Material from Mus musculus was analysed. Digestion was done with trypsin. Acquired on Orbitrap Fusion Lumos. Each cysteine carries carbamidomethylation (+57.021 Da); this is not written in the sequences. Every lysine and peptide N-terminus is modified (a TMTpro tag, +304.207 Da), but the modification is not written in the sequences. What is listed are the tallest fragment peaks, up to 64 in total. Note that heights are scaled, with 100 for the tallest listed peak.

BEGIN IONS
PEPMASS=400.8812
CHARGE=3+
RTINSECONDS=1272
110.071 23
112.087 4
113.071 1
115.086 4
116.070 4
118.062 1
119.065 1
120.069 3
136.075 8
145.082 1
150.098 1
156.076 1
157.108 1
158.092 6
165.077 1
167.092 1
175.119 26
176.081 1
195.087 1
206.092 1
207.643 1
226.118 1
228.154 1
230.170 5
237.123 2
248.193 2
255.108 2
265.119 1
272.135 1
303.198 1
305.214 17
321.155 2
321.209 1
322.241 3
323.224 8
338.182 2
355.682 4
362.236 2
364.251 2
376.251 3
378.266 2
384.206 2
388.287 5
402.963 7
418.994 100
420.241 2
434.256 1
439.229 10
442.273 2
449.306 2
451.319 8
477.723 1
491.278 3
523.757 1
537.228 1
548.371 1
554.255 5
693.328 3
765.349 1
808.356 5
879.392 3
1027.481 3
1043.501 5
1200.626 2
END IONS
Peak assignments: y1 (175.119); y2 (338.182); y3 (439.229); y4 (554.255); y5^2+ (355.682); b1 (376.251); b2 (491.278); y1-H2O (157.108); y1-NH3 (158.092); y2-NH3 (321.155); y4-NH3 (537.228); y5-NH3 (693.328); y6-NH3 (808.356); prec (1200.626); immonium R-NH3 (112.087); immonium Y (136.075); intact tag (305.214)
Likeliest peptide: ADRDTYR
Estimated probability: 0.99
Modified residues: only the fixed ones | Calculated mass: 1199.6219 Da | Precursor error: -0.1 ppm | Intensity explained: 31% | Bond coverage: 6 of 6 | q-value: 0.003 | Precursor neutral mass: 1199.622 Da